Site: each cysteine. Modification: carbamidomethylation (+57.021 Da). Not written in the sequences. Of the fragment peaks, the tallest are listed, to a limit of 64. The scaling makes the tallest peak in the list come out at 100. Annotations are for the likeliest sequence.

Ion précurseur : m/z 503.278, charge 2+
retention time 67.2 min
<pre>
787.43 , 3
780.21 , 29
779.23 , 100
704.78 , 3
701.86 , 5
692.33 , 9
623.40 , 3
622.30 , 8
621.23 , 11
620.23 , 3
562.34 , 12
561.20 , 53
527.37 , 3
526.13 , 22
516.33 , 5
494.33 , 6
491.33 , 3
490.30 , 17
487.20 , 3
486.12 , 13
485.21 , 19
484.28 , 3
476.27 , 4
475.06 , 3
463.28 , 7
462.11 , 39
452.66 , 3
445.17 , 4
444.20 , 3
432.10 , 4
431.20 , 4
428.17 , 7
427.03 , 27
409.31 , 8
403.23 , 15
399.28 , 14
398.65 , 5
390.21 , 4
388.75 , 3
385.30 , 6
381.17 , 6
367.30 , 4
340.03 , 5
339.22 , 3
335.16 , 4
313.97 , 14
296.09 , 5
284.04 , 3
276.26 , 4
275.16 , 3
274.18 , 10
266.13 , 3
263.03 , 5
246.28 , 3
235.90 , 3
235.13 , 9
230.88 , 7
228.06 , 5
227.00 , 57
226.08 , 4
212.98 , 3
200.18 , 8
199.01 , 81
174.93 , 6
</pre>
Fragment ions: 199.01 [a_2]; 227.00 [b_2]; 274.18 [y_2]; 296.09 [b_3-H2O]; 313.97 [b_3]; 367.30 [b_4-H2O]; 403.23 [y_3]; 490.30 [y_4]; 491.33 [y_4 M+1]; 516.33 [b_5]; 621.23 [y_5]; 692.33 [y_6]; 779.23 [y_7]; 780.21 [y_7 M+1]
Shortlist:
1. LISAMSEVR (prob. 99%)
Modifications: none; Formula: C42H76N12O14S; Bond coverage: 6 of 8; From protein: Galactonate operon transcriptional repressor (dgoR, P31460); Location: 94-102; Species: Escherichia coli; Observed mass: 1004.541 Da

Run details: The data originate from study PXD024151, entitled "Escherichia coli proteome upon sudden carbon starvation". organism=Escherichia coli. Recorded for this sample: material: cells. Cleavage enzyme: trypsin. MS2 spectra: CID, acquired on LTQ Orbitrap Elite. Low-resolution MS/MS; allow 0.5 m/z on fragment masses.